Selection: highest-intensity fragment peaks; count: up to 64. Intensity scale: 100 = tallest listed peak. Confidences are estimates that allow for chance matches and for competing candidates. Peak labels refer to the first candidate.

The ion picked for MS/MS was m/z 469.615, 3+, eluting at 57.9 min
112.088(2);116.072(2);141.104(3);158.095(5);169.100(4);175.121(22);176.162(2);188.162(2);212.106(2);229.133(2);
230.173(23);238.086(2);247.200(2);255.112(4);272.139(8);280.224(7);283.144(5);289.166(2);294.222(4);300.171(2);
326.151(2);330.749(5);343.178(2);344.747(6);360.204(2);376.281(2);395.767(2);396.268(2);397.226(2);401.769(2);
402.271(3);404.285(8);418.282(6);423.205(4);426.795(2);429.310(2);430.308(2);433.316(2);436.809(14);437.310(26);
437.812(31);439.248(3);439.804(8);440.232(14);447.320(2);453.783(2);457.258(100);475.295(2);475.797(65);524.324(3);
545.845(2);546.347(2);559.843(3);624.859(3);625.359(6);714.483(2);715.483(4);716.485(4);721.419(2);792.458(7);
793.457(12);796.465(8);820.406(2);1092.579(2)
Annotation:
175.121: y1
289.166: y2
360.204: y3
457.258: y4
229.133: y4++
820.406: y7
294.222: b1++
344.747: b2++
418.282: b3++
475.797: b4++
524.324: b5++
559.843: b6++
158.095: y1-NH3
272.139: y2-NH3
343.178: y3-NH3
439.248: y4-H2O
440.232: y4-NH3
141.104: int(PA-CO)
169.100: int(PA)
283.144: int(PAN)
112.088: imm(R-NH3)
230.173: whole tag
Suggested sequence: (+229.16)-K(+229.16)TFDPANR
ID confidence: near certain, 99%
PTMs: a TMT 6/10/11-plex tag on the N-terminus and a TMT 6/10/11-plex tag on K1; Formula: C57[13C]8H105N15[15N]2O17; Matched intensity: 58%; Cleavages seen: 7 of 7; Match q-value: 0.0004; Precursor neutral mass: 1405.823 Da; Residues whose order the peaks leave open: none

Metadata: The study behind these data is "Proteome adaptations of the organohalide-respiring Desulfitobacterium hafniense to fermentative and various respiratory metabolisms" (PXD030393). The sample under study is from Desulfitobacterium hafniense DCB-2. The sample: strain: DCB-2; material: cells; extract: OFF-Gel peptide fraction; fraction: 12. Proteins were cut into peptides with trypsin. Recorded with HCD fragmentation (instrument: Orbitrap Fusion Lumos).